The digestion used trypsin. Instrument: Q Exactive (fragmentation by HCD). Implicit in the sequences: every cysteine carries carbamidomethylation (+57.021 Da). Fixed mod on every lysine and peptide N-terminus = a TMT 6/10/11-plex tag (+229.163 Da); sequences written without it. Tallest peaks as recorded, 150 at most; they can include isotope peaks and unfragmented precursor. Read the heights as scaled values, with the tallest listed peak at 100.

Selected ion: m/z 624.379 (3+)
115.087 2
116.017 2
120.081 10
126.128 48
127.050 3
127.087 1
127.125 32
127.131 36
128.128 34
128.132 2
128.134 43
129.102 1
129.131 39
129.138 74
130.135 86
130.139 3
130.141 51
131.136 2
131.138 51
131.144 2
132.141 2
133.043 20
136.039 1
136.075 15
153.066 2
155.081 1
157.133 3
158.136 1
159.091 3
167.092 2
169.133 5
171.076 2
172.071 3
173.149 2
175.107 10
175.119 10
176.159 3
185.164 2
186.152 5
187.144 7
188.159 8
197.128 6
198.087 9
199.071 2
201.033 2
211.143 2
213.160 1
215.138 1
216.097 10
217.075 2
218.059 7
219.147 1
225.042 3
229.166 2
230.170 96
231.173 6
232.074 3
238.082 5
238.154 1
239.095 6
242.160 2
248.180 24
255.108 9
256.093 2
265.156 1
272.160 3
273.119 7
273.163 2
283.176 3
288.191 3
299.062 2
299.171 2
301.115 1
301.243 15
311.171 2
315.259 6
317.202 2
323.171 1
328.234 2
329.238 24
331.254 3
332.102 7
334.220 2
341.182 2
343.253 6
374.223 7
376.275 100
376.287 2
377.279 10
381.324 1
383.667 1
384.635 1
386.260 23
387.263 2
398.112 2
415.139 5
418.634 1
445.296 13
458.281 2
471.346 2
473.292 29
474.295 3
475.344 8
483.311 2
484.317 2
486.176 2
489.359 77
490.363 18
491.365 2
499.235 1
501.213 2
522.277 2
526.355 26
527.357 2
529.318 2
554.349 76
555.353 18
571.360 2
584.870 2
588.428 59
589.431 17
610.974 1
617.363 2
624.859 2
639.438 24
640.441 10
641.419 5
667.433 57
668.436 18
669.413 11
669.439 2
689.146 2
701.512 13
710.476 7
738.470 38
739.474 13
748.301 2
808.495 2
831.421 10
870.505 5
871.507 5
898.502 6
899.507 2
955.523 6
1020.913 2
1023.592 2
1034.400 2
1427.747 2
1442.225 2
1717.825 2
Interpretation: VGPALACGNTIVLK
Probability correct: 99%
Modifications: only the fixed ones; Monoisotopic mass: 1870.1116 Da; Bond coverage: 12 of 13; Stretches of unproven order: N9-T10
Annotation:
126.128  tag reporter
127.087  internal GP-28
127.125  tag reporter
127.131  tag reporter
128.128  tag reporter
128.132  tag reporter
128.134  tag reporter
129.131  tag reporter
129.138  tag reporter
130.135  tag reporter
130.139  tag reporter
130.141  tag reporter
131.136  tag reporter
131.138  tag reporter
131.144  tag reporter
132.141  tag reporter isotope
133.043  imm. C(cam)
155.081  internal GP
172.071  internal GN
185.164  internal IV-28
187.144  internal TI-28
197.128  internal TI-18
198.087  internal NT-18
213.160  internal IV
215.138  internal TI
216.097  internal NT
218.059  internal CG
230.170  intact tag
231.173  intact tag isotope
232.074  internal AC
255.108  internal GNT-18
273.119  internal GNT
301.243  a1
329.238  b1
332.102  internal CGN
376.275  y1
377.279  y1 isotope
386.260  b2
387.263  b2 isotope
471.346  y2-18
483.311  b3
489.359  y2
490.363  y2 isotope
491.365  y2 2nd isotope
526.355  a4
527.357  a4 isotope
554.349  b4
555.353  b4 isotope
588.428  y3
589.431  y3 isotope
639.438  a5
640.441  a5 isotope
667.433  b5
668.436  b5 isotope
669.439  b5 2nd isotope
701.512  y4
710.476  a6
738.470  b6
739.474  b6 isotope
870.505  a7
871.507  a7 isotope
898.502  b7
899.507  b7 isotope
955.523  b8